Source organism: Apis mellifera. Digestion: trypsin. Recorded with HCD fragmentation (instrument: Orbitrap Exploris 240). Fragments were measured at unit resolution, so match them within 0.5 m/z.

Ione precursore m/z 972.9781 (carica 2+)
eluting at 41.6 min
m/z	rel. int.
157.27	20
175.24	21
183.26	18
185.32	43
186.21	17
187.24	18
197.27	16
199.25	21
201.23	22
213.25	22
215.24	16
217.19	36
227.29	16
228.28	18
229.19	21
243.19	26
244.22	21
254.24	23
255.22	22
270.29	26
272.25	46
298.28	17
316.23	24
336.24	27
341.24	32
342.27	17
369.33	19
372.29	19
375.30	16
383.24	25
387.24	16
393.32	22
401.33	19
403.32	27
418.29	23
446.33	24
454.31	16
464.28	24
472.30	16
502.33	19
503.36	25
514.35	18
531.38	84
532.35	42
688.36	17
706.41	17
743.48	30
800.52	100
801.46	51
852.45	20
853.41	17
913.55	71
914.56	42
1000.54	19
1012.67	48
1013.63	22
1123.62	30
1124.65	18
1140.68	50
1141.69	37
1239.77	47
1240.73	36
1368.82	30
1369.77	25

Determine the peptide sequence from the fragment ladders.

Precursor: m/z 972.9781; charge: 2+; neutral mass: 1943.942 Da.

y series, C-terminal residue first, counted from water plus a proton (19.018):
y1 175.24: +156.22 = R
y2 272.25: +97.01 = P
y3 403.32: +131.07 = M
y4 531.38: +128.06 = K/Q
y6 743.48: +212.10 = tentatively D + P, or L/I + V, order unknown
y7 800.52: +57.04 = G
y8 913.55: +113.03 = L/I
y9 1012.67: +99.12 = V
y10 1140.68: +128.01 = K/Q
y11 1239.77: +99.09 = V
y12 1368.82: +129.05 = E
How far from the last y ion to MH+? 576.13 = an unassigned stretch

For the b series, read from the N-terminus and start from a proton (1.007):
b? 464.28: +463.27 = an unassigned stretch
b? 706.41: +242.13 = tentatively E + L/I, or K/Q + N, order unknown

The complement of y 1368.82 lies 112.86 from b 464.28: L/I

So far the sequence reads [463.27]LEV(K/Q)VLG[212.10](K/Q)MPR, with masses in place of the unread parts. L is written for L/I.

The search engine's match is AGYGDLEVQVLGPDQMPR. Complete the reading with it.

- AGYGD: calculated 463.170, observed 463.27
- PD: calculated 212.080, observed 212.10
The peptide's calculated mass is 1943.941 Da.

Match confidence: high
Fragment matches: {"157.27": "y1-18", "175.24": "y1", "254.24": "y2-18", "272.25": "y2", "403.32": "y3", "446.33": "b5-18", "464.28": "b5", "514.35": "y4-17", "531.38": "y4", "688.36": "b7-18", "706.41": "b7", "743.48": "y6", "800.52": "y7", "801.46": "y7 M+1", "913.55": "y8", "914.56": "y8 M+1", "1012.67": "y9", "1013.63": "y9 M+1", "1123.62": "y10-17", "1124.65": "y10-17 M+1", "1140.68": "y10", "1141.69": "y10 M+1", "1239.77": "y11", "1240.73": "y11 M+1", "1368.82": "y12", "1369.77": "y12 M+1"}